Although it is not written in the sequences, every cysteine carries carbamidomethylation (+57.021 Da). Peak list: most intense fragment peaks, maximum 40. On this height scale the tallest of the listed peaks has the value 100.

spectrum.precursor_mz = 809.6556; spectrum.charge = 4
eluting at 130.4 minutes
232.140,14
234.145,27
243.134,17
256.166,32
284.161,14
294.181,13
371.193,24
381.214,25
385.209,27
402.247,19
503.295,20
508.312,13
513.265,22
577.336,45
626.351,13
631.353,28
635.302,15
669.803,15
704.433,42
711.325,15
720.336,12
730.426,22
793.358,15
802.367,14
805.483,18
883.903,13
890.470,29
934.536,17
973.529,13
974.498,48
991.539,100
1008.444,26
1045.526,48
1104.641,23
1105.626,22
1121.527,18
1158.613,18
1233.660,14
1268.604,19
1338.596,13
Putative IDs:
1. VTTPTTEDLGHCDLVYLSEIGETPVTIFK, very likely, 90%
Molecular formula: C144H227N33O49S
Precursor error: -2.3 ppm
Cleavages seen: 8 of 28
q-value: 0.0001
Source protein: T-complex protein 1 subunit theta (NEMVEDRAFT_v1g244189, A7SBU6)
Protein positions: 335-363
Order not fixed by the main ion series: V1-S18, P24-V25, T26-I27, F28-K29
Fragment ions: 284.161: b3-H2O, 294.181: y2, 381.214: b4-H2O, 508.312: y4, 704.433: y6, 805.483: y7, 934.536: y8, 973.529: y9-H2O, 991.539: y9, 1104.641: y10, 1233.660: y11

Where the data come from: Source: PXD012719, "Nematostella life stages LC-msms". Source organism: Nematostella vectensis. Protease: trypsin. The instrument was Q Exactive, and the fragmentation method was HCD.